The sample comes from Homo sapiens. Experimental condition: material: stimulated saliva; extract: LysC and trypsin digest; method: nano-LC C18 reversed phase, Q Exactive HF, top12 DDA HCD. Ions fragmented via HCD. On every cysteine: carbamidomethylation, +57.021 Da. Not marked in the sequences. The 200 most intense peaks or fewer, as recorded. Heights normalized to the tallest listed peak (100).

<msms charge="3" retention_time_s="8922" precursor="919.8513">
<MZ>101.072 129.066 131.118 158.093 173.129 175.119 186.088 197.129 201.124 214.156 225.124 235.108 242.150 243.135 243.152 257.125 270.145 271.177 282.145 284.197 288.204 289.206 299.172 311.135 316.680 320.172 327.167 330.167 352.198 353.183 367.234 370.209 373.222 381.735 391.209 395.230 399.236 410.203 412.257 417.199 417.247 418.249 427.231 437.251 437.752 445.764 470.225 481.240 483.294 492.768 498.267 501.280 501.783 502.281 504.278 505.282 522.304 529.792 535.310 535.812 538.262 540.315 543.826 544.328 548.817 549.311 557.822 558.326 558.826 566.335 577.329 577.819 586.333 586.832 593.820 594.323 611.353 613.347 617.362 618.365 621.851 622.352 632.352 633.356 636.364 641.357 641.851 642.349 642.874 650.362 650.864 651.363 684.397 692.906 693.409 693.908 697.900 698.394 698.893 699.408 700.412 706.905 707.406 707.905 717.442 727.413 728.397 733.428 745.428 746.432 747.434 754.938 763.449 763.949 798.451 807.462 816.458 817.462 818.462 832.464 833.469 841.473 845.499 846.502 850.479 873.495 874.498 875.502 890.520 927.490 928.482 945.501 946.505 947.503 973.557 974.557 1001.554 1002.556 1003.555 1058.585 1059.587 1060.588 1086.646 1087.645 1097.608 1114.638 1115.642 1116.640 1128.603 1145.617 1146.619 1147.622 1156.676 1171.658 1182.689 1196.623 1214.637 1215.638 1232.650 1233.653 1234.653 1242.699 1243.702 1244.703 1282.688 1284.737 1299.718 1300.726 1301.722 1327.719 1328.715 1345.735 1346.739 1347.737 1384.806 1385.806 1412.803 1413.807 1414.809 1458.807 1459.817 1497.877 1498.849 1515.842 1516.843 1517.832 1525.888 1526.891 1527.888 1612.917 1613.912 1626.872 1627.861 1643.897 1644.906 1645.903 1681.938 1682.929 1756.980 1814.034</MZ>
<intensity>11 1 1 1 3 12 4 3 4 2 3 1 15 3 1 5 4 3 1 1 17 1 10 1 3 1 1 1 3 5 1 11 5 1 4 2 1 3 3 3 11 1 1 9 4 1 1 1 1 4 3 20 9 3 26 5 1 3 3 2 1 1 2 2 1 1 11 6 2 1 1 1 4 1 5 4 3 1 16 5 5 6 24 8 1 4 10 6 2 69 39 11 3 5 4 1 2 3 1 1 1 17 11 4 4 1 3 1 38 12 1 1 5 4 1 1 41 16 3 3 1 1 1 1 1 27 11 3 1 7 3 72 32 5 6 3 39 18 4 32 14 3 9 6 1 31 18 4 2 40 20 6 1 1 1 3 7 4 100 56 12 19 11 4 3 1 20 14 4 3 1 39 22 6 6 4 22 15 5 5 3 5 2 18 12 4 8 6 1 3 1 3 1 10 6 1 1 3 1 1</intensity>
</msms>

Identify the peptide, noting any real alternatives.
RYALQLQQIQGLISSIEAQLSELR
Conf.: 99%
Not ruled out: -

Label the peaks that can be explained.
101.07	imm(Q)
158.09	y1-NH3
173.13	int(IS-CO)
175.12	y1
186.09	int(QG)
201.12	int(IS)
214.16	int(LQ-CO)
225.12	int(IE-H2O)
235.11	int(YA)
242.15	int(LQ)
243.14	int(IE)
243.15	int(LQ) isotope
257.13	int(QQ)
271.18	y2-NH3
284.20	int(GLI)
288.20	y2
289.21	y2 isotope
299.17	int(IQG)
316.68	b5²⁺
320.17	b2
330.17	int(SIE)
370.21	int(QLQ)
373.22	b6²⁺
391.21	b3
399.24	y3-H2O
412.26	int(IQGL)
417.20	int(SSIE)
417.25	y3
418.25	y3 isotope
427.23	int(QIQG)
437.25	b7²⁺
437.75	b7²⁺ isotope
483.29	int(LQLQ)
492.77	b8-NH3²⁺
498.27	int(QLQQ)
501.28	b8²⁺
501.78	b8²⁺ isotope
502.28	b8²⁺ 2nd isotope
504.28	y4
505.28	y4 isotope
529.79	y9²⁺
548.82	b9-H2O²⁺
549.31	b9-NH3²⁺
557.82	b9²⁺
558.33	b9²⁺ isotope
558.83	b9²⁺ 2nd isotope
617.36	y5
618.37	y5 isotope
621.85	b10²⁺
622.35	b10²⁺ isotope
632.35	b5
633.36	b5 isotope
641.36	b11-H2O²⁺
641.85	b11-NH3²⁺
642.35	b11-NH3²⁺ isotope
650.36	b11²⁺
650.86	b11²⁺ isotope
651.36	b11²⁺ 2nd isotope
697.90	b12-H2O²⁺
698.39	b12-NH3²⁺
698.89	b12-NH3²⁺ isotope
706.91	b12²⁺
707.41	b12²⁺ isotope
707.91	b12²⁺ 2nd isotope
754.94	b13-NH3²⁺
763.45	b13²⁺
763.95	b13²⁺ isotope
798.45	y7-H2O
816.46	y7
817.46	y7 isotope
818.46	y7 2nd isotope
841.47	b15-H2O²⁺
845.50	a7
846.50	a7 isotope
850.48	b15²⁺
873.50	b7
874.50	b7 isotope
875.50	b7 2nd isotope
927.49	y8-H2O
928.48	y8-NH3
945.50	y8
946.51	y8 isotope
947.50	y8 2nd isotope
973.56	a8
974.56	a8 isotope
1001.55	b8
1002.56	b8 isotope
1003.56	b8 2nd isotope
1058.59	y9
1059.59	y9 isotope
1060.59	y9 2nd isotope
1086.65	a9
1087.65	a9 isotope
1097.61	b9-NH3
1114.64	b9
1115.64	b9 isotope
1116.64	b9 2nd isotope
1145.62	y10
1146.62	y10 isotope
1147.62	y10 2nd isotope
1214.64	y11-H2O
1215.64	y11-H2O isotope
1232.65	y11
1233.65	y11 isotope
1234.65	y11 2nd isotope
1242.70	b10
1243.70	b10 isotope
1244.70	b10 2nd isotope
1282.69	b11-NH3
1299.72	b11
1300.73	b11 isotope
1301.72	b11 2nd isotope
1327.72	y12-H2O
1328.72	y12-H2O isotope
1345.74	y12
1346.74	y12 isotope
1347.74	y12 2nd isotope
1384.81	a12
1385.81	a12 isotope
1412.80	b12
1413.81	b12 isotope
1414.81	b12 2nd isotope
1458.81	y13
1459.82	y13 isotope
1515.84	y14
1516.84	y14 isotope
1525.89	b13
1526.89	b13 isotope
1527.89	b13 2nd isotope
1612.92	b14
1613.91	b14 isotope
1626.87	y15-NH3
1643.90	y15
1644.91	y15 isotope
1645.90	y15 2nd isotope
1681.94	b15-H2O
1682.93	b15-NH3
1756.98	y16

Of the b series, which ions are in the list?
b2, b3, b5, b6, b7, b8, b9, b10, b11, b12, b13, b14 and b15.

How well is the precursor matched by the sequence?
Theory gives m/z 919.8468; the error is then +4.9 ppm.